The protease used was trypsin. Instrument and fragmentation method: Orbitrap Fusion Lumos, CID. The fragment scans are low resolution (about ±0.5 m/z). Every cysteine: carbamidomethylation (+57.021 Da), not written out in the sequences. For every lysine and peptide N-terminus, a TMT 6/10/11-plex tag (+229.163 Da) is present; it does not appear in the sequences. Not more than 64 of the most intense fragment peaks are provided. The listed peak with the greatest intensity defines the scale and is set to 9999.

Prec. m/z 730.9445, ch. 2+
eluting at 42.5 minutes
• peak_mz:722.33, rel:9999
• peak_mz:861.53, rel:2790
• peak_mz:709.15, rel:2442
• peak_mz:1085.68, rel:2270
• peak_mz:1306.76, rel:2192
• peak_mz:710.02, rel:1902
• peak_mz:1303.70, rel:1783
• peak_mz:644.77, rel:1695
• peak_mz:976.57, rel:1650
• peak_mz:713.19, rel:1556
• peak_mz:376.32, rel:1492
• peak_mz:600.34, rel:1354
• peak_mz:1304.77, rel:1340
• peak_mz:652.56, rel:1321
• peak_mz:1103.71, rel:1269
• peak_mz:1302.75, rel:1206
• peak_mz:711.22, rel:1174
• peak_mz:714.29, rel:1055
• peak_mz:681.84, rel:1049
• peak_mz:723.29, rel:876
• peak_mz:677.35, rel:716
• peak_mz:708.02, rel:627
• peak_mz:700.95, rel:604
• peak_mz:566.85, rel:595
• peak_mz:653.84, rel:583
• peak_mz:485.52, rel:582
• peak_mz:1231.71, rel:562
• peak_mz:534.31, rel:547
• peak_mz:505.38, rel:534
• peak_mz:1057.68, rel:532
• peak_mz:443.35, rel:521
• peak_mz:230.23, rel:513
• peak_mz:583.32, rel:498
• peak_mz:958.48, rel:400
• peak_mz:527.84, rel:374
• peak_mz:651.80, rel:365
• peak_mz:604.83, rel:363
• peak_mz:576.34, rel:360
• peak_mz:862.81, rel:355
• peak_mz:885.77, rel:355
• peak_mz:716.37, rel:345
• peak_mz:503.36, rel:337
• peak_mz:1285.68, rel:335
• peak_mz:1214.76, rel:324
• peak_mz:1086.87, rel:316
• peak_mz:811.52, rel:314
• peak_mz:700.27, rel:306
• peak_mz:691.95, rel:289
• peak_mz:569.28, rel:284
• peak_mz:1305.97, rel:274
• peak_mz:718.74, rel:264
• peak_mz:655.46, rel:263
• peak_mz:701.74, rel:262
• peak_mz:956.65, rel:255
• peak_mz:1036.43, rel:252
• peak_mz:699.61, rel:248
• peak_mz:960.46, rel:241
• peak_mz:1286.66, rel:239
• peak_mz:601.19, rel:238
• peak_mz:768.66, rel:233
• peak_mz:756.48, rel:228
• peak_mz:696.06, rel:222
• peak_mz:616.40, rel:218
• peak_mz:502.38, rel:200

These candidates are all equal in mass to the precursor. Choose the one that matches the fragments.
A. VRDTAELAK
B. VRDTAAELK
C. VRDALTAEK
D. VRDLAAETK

C, sequence VRDALTAEK.

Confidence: 99%
Matched peaks: y1 (376.32), y2 (505.38), y8(2+) (566.85), y3 (576.34), b3-NH3 (583.32), b3 (600.34), b3 M+1 (601.19), y4 (677.35), prec-H2O(2+) (722.33), a5 (756.48), y6 (861.53), b7 (956.65), y7-H2O (958.48), y7 (976.57), a8 (1057.68), b8 (1085.68), b8 M+1 (1086.87)